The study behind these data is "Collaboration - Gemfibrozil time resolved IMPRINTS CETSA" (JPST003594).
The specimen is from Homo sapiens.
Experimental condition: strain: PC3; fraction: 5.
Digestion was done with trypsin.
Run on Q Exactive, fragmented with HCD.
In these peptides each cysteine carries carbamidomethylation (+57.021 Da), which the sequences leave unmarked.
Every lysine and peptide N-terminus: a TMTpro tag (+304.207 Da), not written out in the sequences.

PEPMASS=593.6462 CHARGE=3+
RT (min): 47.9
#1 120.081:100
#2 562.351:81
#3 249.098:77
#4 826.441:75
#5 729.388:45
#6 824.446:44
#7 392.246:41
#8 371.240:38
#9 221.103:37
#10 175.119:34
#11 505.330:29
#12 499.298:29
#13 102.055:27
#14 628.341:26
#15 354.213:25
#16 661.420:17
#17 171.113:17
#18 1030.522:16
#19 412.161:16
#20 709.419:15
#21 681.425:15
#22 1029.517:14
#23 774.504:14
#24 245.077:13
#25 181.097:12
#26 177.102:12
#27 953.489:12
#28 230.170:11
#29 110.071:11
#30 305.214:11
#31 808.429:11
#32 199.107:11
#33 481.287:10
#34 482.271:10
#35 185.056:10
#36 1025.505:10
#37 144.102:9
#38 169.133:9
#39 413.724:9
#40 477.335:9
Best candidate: SLGFDEPTEQPVR, secure, 99%
Mods: only the fixed ones
Molecular formula: C72[13C]7H124N18[15N]2O26
Precursor mass error: -0.2 ppm
Bond coverage: 11 of 12
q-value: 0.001
From protein: Jupiter microtubule associated homolog 1 (JPT1, Q9UK76)
Position in protein: 31-43
Protein's organism: Homo sapiens
Observed mass: 1777.917 Da
Residues the ladder does not order: P11-V12
What each peak is:
- 102.055: immonium E
- 120.081: immonium F
- 171.113: internal-LG
- 175.119: y1
- 181.097: internal-PT-18
- 199.107: internal-PT
- 245.077: internal-DE
- 305.214: intact tag
- 354.213: y3-17
- 371.240: y3
- 392.246: b1
- 413.724: y7^2
- 477.335: a2
- 481.287: y4-18
- 482.271: y4-17
- 499.298: y4
- 505.330: b2
- 562.351: b3
- 628.341: y5
- 681.425: a4
- 709.419: b4
- 729.388: y6
- 808.429: y7-18
- 824.446: b5
- 826.441: y7
- 953.489: b6